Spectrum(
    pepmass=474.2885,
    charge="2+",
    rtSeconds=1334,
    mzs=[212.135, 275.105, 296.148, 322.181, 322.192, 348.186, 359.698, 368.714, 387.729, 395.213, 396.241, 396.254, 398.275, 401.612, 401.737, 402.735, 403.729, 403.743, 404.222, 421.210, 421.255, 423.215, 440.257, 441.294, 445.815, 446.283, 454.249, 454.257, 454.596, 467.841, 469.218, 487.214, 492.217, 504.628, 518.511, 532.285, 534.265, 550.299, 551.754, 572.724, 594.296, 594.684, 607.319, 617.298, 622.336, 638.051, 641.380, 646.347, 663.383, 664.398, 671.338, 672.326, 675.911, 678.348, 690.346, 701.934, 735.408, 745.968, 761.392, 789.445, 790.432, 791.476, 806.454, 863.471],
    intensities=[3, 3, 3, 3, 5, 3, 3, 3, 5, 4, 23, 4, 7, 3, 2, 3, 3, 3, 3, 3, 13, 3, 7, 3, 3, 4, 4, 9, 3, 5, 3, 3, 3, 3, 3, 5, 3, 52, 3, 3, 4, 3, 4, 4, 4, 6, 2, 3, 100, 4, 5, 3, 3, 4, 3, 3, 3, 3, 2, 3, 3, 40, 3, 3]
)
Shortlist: {"GVKLEVFR": 0.99}
Calculated mass: 946.5600 Da
Error: +2.6 ppm
Intensity explained: 58%
Cleavages seen: 4 of 7
Protein: Protein PET100 homolog, mitochondrial (Pet100, P0DJE0)
Measured neutral mass: 946.562 Da
Explained peaks: y6-17^2 (387.729) | y6^2 (396.241) | b4 (398.275) | y3-17 (404.222) | y3 (421.255) | y4-18 (532.285) | y4 (550.299) | y5-17 (646.347) | y5 (663.383) | y6 (791.476)

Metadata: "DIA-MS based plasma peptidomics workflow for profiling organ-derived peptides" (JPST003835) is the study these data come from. The sample material stems from Mus musculus. Recorded for this sample: material: liver; extract: endogenous peptide extract. Which protease was used? None; the peptides were measured undigested. Instrument | timsTOF HT.